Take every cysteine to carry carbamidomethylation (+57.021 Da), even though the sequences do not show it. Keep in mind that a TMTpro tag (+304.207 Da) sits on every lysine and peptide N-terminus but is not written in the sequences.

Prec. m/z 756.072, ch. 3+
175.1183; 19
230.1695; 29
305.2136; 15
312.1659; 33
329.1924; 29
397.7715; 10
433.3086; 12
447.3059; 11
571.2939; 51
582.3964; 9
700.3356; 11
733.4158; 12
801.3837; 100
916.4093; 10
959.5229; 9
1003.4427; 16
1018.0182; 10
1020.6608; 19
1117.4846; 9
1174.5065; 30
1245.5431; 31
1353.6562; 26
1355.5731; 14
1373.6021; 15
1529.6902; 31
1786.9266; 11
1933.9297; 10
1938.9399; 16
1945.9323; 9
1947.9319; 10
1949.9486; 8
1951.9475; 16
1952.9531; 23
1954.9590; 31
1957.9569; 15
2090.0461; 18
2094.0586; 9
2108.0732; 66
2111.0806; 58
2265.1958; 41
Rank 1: KGVQAGNSDTEGGQPGR (confidence 0.99)
Modified residues: only the fixed ones
Elemental formula: C81[13C]14H158N26[15N]4O33
Monoisotopic mass: 2265.1959 Da
From protein: Apoptotic chromatin condensation inducer in the nucleus (Acin1, Q9JIX8)
Location: 831-847
Organism: Mus musculus
Peptide ends: one end was not made by the enzyme
Fragment assignments:
m/z 175.1183: y1
m/z 305.2136: tag ion
m/z 312.1659: y3-17
m/z 329.1924: y3
m/z 397.7715: b2^2
m/z 447.3059: b3^2
m/z 571.2939: y6
m/z 700.3356: y7
m/z 733.4158: b9^2
m/z 801.3837: y8
m/z 916.4093: y9
m/z 1003.4427: y10
m/z 1117.4846: y11
m/z 1174.5065: y12
m/z 1245.5431: y13
m/z 1373.6021: y14
m/z 1529.6902: y16

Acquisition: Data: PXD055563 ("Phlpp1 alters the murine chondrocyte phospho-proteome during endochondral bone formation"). Species: Mus musculus. The proteins were cleaved with trypsin. Spectra from Orbitrap Fusion Lumos.